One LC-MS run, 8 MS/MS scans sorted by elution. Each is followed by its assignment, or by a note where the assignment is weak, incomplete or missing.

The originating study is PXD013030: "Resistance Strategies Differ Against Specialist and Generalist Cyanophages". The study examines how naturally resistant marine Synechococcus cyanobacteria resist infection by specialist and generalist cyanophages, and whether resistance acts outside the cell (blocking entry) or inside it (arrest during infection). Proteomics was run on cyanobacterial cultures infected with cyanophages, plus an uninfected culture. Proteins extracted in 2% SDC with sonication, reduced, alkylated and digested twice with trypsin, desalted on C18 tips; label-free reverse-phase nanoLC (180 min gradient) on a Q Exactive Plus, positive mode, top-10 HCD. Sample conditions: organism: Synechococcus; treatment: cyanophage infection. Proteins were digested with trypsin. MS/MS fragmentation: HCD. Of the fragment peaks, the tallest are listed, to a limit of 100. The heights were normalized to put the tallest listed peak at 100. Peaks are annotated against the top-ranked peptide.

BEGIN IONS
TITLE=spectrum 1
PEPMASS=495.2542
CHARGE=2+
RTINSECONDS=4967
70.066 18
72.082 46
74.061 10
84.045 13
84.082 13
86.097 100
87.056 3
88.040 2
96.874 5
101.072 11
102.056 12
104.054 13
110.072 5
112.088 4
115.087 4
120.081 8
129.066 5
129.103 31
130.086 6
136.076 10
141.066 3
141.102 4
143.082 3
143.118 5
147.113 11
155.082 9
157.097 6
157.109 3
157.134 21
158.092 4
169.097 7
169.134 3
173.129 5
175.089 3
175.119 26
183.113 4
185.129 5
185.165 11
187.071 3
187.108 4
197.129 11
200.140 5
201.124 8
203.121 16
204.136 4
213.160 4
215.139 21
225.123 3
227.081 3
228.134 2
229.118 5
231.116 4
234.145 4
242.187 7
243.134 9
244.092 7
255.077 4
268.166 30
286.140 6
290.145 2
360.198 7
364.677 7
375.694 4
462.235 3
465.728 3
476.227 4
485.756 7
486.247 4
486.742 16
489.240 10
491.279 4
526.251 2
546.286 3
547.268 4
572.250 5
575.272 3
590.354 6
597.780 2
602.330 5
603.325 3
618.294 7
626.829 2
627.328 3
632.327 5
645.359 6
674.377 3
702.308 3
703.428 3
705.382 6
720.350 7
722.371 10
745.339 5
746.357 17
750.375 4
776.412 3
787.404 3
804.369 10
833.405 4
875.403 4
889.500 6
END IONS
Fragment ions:
  175.119 y1
  290.145 y2
  476.227 y3
  547.268 y4
  618.294 y5
  746.357 y6
  875.403 y7
  243.134 b2
  157.109 y1-H2O
  158.092 y1-NH3
  364.677 y6-H2O^2
  225.123 b2-H2O
  215.139 a2
  84.045 E-H2O immonium
  86.097 L/I immonium
  88.040 D immonium
  101.072 Q immonium
  102.056 E immonium
  112.088 R-NH3 immonium
Candidate sequences:
1) IEQAAWDR at M+1 | high
Measured neutral mass: 988.494 Da (M+1 peak)

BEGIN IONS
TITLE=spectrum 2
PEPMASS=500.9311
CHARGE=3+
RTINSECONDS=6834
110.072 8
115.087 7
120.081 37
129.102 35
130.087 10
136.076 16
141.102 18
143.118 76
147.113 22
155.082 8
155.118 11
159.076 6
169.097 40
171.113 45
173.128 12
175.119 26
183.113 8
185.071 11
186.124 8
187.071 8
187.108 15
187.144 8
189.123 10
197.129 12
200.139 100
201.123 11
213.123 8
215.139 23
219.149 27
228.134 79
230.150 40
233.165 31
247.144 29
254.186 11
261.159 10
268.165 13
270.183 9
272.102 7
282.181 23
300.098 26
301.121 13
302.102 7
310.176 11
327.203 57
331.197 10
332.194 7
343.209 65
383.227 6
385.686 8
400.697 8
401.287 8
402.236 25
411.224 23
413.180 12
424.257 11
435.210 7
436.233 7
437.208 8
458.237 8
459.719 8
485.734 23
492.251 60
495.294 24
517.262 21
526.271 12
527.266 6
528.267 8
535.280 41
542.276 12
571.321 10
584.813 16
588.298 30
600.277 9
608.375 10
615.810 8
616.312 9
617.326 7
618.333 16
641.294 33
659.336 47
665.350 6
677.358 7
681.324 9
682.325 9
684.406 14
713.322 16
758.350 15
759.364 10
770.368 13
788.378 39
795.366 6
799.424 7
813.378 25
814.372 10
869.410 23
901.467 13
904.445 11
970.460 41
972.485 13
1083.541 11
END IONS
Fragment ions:
  147.113 y1
  332.194 y3
  713.322 y6
  869.410 y8
  435.210 y8^2
  970.460 y9
  485.734 y9^2
  1083.541 y10
  542.276 y10^2
  615.810 y11^2
  665.350 y12^2
  171.113 b2
  270.183 b3
  584.813 b11^2
  129.102 y1-H2O
  130.087 y1-NH3
  795.366 y7-NH3
  143.118 a2
  110.072 H immonium
  120.081 F immonium
  616.312 y11^2+i
Candidate sequences:
1) AVVFITGVDEHGQK at M+1 | high
Measured neutral mass: 1499.771 Da (M+1 peak)

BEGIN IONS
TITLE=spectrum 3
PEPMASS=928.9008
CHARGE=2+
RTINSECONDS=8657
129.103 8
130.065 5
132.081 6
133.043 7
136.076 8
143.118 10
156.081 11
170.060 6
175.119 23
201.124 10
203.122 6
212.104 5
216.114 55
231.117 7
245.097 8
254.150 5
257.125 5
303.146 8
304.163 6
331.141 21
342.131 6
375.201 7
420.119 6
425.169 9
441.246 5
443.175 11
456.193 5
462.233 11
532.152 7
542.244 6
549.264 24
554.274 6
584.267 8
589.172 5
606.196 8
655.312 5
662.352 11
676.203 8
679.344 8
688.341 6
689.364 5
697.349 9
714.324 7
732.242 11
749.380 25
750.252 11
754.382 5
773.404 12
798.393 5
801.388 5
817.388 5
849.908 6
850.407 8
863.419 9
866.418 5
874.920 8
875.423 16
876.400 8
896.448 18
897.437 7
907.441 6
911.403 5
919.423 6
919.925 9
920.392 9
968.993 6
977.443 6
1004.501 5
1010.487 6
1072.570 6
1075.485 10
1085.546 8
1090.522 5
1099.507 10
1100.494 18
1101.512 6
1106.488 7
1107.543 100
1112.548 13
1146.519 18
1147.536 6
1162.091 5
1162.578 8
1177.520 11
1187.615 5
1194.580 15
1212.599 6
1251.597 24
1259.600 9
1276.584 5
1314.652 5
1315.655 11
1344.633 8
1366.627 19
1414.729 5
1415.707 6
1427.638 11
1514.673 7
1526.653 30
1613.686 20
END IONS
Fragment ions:
  175.119 y1
  304.163 y2
  375.201 y3
  462.233 y4
  549.264 y5
  662.352 y6
  749.380 y7
  896.448 y8
  1010.487 y9
  1107.543 y10
  554.274 y10^2
  1194.580 y11
  1251.597 y12
  1366.627 y13
  1526.653 y14
  1613.686 y15
  331.141 b2
  606.196 b4
  750.252 b6
  1090.522 y10-NH3
  732.242 b6-H2O
  216.114 a1
  303.146 a2
  920.392 precursor-NH3^2
  201.124 internal-SL
  212.104 internal-PN
  420.119 internal-SC(cam)DG
  133.043 C(cam) immonium
Candidate sequences:
1) (cam)-WSC(cam)DGSPNFSLSSAER | moderate
Measured neutral mass: 1855.787 Da

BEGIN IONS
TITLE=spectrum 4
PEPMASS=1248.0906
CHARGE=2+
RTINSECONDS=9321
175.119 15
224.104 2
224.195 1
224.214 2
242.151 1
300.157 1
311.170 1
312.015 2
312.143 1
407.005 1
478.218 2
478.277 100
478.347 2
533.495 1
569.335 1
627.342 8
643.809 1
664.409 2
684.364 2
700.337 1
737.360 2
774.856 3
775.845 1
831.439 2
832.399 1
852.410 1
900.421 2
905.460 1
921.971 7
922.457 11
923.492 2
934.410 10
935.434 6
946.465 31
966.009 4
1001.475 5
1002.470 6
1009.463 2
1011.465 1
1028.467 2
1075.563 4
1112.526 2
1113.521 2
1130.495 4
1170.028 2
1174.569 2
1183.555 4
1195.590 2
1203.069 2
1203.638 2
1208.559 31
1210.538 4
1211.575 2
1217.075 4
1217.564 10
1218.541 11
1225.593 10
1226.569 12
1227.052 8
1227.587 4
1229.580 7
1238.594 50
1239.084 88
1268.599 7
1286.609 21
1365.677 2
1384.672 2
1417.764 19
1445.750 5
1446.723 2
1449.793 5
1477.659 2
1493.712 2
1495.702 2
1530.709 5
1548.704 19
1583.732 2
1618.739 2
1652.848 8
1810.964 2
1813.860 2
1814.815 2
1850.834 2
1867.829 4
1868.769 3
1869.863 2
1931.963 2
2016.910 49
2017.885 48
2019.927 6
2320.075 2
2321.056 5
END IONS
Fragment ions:
  175.119 y1
  478.277 y4
  737.360 y7
  900.421 y8
  1001.475 y9
  1130.495 y10
  1286.609 y11
  643.809 y11^2
  1548.704 y13
  774.856 y13^2
  1867.829 y16
  934.410 y16^2
  1183.555 y21^2
  627.342 b6
  684.364 b7
  831.439 b8
  946.465 b9
  1208.559 b11
  1493.712 b13
  1814.815 b16
  2016.910 b18
  2320.075 b21
  1268.599 y11-H2O
  1530.709 y13-H2O
  311.170 b3-NH3
  1028.467 b19-H2O^2
  1238.594 precursor-H2O^2
  1239.084 precursor-NH3^2
  242.151 internal-QL
  300.157 internal-LGE
  1002.470 y9+i
Candidate sequences:
1) KAQLGEGFDFDRETYGSDGVFR at M+1 | very high
Measured neutral mass: 2494.167 Da (M+1 peak)

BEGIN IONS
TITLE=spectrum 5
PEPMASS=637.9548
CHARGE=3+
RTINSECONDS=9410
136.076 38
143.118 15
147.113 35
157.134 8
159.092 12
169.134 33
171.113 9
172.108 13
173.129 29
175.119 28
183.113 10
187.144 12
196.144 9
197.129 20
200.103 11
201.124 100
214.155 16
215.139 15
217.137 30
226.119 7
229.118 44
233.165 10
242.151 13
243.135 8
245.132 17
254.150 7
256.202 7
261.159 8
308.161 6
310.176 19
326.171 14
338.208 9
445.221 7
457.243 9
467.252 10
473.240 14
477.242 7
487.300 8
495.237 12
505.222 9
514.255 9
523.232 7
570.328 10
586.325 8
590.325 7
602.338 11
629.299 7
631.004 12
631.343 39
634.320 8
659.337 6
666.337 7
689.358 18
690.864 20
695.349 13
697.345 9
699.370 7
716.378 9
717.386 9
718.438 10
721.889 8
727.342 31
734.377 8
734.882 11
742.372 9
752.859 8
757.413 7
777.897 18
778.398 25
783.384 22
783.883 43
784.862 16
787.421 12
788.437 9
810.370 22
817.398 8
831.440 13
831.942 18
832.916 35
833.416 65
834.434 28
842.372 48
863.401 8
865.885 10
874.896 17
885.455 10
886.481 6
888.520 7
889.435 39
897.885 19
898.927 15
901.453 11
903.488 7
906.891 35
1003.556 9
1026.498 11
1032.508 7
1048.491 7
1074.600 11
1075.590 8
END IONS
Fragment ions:
  147.113 y1
  310.176 y2
  457.243 y3
  570.328 y4
  699.370 y5
  885.455 y6
  1048.491 y7
  727.342 y10^2
  784.862 y11^2
  842.372 y12^2
  906.891 y13^2
  229.118 b2
  897.885 y13-H2O^2
  201.124 a2
  136.076 Y immonium
  159.092 W immonium
Candidate sequences:
1) VEDDYNKM(diox)WEIFYK | high
Measured neutral mass: 1910.843 Da

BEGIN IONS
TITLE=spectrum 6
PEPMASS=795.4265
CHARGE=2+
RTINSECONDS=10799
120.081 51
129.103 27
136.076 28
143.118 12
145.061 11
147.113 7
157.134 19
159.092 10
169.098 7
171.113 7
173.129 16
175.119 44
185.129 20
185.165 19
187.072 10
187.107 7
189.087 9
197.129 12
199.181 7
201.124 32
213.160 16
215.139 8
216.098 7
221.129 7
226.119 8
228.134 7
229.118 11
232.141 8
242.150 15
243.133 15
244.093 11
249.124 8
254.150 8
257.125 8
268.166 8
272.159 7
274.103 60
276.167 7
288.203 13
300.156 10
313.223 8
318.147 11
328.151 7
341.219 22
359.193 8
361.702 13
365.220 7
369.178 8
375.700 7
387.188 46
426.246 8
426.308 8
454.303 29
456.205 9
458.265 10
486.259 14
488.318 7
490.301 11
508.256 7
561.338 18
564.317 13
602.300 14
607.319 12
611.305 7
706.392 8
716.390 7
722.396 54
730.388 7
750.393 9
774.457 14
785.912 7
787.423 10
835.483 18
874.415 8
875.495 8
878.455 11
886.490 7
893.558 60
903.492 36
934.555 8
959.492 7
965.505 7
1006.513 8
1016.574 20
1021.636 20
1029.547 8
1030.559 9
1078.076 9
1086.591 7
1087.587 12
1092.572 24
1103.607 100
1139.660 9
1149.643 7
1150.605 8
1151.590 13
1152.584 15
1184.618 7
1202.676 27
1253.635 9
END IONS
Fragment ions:
  175.119 y1
  276.167 y2
  490.301 y4
  561.338 y5
  903.492 y8
  1016.574 y9
  1103.607 y10
  1202.676 y11
  145.061 b2
  274.103 b3
  387.188 b4
  486.259 b5
  1086.591 y10-NH3
  369.178 b4-H2O
  359.193 a4
  458.265 a5
  254.150 internal-VAT-H2O
  272.159 internal-VAT
  300.156 internal-GEL
  1087.587 y10-NH3+i
Candidate sequences:
1) SGELVSLENVATLTR at M+1 | high
Measured neutral mass: 1588.838 Da (M+1 peak)

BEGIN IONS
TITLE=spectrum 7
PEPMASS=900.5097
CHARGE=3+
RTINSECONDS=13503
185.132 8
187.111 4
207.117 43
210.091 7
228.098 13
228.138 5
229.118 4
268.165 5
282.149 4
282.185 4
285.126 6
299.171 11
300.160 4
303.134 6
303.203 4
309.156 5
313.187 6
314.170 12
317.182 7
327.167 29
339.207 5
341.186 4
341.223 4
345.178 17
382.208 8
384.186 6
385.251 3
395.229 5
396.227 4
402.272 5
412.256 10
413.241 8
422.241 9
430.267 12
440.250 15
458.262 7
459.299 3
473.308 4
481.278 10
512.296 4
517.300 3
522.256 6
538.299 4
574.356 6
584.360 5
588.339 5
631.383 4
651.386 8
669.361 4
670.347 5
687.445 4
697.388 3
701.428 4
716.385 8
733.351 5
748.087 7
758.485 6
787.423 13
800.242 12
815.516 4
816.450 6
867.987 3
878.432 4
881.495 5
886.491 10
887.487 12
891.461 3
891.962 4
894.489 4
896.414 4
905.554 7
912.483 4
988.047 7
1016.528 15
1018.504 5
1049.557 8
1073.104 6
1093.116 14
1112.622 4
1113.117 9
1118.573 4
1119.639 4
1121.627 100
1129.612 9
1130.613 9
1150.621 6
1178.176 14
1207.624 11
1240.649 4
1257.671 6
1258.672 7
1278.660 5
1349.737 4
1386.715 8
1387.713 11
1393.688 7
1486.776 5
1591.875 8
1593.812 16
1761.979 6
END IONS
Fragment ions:
  402.272 y4
  473.308 y5
  574.356 y6
  687.445 y7
  758.485 y8
  905.554 y9
  1349.737 y13
  1591.875 y15
  1761.979 y17
  881.495 y17^2
  988.047 y19^2
  1073.104 y21^2
  1121.627 y22^2
  1178.176 y23^2
  345.178 b4
  458.262 b5
  385.251 y4-NH3
  1112.622 y22-H2O^2
  1113.117 y22-NH3^2
  228.098 b3-H2O
  327.167 b4-H2O
  440.250 b5-H2O
  317.182 a4
  430.267 a5
  268.165 internal-LPG
  382.208 internal-PGIN
  481.278 internal-PGINV
  538.299 internal-PGINVG
Candidate sequences:
1) GTSVLPGINVGIGK(cam)DDTLFALTAGVVK | moderate
Measured neutral mass: 2698.507 Da

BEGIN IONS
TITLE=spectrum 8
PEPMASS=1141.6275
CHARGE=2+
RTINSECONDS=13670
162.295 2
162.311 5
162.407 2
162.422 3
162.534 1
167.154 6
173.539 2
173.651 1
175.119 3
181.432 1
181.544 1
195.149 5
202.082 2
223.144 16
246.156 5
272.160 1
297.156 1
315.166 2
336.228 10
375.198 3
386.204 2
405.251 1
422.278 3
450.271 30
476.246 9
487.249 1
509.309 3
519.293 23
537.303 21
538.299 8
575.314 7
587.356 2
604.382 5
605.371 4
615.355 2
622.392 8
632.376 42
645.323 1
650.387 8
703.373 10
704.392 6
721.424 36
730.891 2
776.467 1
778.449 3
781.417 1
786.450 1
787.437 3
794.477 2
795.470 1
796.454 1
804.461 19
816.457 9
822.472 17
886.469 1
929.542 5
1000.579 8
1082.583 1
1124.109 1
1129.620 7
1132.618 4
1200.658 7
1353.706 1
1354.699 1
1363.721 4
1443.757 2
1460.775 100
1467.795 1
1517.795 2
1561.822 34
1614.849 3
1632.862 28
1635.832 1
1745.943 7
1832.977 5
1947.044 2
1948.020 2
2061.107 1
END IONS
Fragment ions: none
Candidate sequences: unassigned
Measured neutral mass: 2281.240 Da